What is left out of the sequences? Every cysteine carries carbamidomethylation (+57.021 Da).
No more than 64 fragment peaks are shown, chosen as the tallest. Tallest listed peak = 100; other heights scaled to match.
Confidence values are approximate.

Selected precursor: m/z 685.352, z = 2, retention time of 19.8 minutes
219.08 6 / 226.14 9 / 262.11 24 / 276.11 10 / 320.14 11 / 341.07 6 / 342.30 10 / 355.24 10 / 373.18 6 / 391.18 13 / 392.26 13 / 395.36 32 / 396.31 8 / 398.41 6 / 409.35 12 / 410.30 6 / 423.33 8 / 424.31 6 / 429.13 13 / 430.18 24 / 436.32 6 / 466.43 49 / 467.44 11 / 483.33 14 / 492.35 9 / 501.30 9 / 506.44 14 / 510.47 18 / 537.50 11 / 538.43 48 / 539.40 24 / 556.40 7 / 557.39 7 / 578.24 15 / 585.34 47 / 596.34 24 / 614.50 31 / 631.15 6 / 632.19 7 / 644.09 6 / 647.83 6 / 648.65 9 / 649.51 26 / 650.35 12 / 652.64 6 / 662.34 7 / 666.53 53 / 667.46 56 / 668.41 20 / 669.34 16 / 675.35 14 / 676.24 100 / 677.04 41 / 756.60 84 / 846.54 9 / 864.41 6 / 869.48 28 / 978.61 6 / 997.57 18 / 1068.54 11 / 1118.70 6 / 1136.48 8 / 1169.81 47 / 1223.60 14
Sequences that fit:
- TVTAQISYNSASK (confidence 0.99)
PTMs: none
Molecular formula: C58H96N16O22
Monoisotopic mass: 1368.6885 Da
Measured neutral mass: 1368.689 Da
Order not fixed by the main ion series: T1-V2, S7-Y8, S10-A11
Assigned peaks:
676.24,parent-H2O++
756.60,y7
1169.81,y11
585.34,y11++
614.50,b6
869.48,y8
596.34,b6-H2O
997.57,y9
483.33,b5-H2O
506.44,y5
1223.60,b12
1068.54,y10
355.24,b4-H2O
501.30,b5
846.54,b8-H2O
1136.48,b11
373.18,b4
978.61,b9
1118.70,b11-H2O
864.41,b8

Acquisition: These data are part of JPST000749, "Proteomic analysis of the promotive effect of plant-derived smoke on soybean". The protease here was trypsin. MS/MS acquired on LTQ Orbitrap. Fragments were measured at unit resolution, so match them within 0.5 m/z.